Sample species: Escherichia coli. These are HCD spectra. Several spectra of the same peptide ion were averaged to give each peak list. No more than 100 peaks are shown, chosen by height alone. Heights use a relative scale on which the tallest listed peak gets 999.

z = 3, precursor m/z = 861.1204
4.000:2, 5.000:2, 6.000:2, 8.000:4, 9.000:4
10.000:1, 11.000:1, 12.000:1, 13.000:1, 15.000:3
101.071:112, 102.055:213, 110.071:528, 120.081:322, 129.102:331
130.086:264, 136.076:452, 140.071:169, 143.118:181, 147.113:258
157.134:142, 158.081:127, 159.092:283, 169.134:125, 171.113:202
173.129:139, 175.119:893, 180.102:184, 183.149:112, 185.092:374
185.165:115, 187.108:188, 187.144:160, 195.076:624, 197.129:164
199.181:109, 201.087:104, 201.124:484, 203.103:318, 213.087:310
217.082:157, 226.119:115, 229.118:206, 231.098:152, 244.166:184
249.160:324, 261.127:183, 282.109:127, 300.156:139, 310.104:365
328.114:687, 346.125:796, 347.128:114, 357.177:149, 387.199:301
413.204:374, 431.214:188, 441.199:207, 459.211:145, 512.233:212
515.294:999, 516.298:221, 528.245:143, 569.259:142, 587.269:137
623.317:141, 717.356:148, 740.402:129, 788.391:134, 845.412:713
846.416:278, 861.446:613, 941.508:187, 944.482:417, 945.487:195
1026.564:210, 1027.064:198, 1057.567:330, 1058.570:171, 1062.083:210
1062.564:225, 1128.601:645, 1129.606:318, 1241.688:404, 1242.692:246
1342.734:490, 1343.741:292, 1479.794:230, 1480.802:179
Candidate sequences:
1) ETDIAGILTSTHTIALVGASDKPDR (99%)
Formula: C110H185N31O40
Matched intensity: 65%
Protein match: Uncharacterized protein YccU (yccU, P75874)
Identified fragments:
102.055  a1
110.071  immonium H
143.118  GI-CO internal
171.113  GI internal
175.119  y1
201.124  DI-CO internal
203.103  a2
213.087  b2-H2O
217.082  TD internal
229.118  DI internal
231.098  b2
300.156  DIA internal
328.114  b3-H2O
346.125  b3
347.128  b3 isotope
357.177  DIAG internal
387.199  y3
431.214  a4
441.199  b4-H2O
459.211  b4
512.233  b5-H2O
515.294  y4
516.298  y4 isotope
569.259  b6-H2O
587.269  b6
717.356  y6
740.402  y14^2+
788.391  y7
845.412  y8
846.416  y8 isotope
941.508  y18^2+
944.482  y9
945.487  y9 isotope
1026.564  y20^2+
1027.064  y20^2+ isotope
1057.567  y10
1058.570  y10 isotope
1062.083  y21^2+
1128.601  y11
1129.606  y11 isotope
1241.688  y12
1242.692  y12 isotope
1342.734  y13
1343.741  y13 isotope
1479.794  y14
1480.802  y14 isotope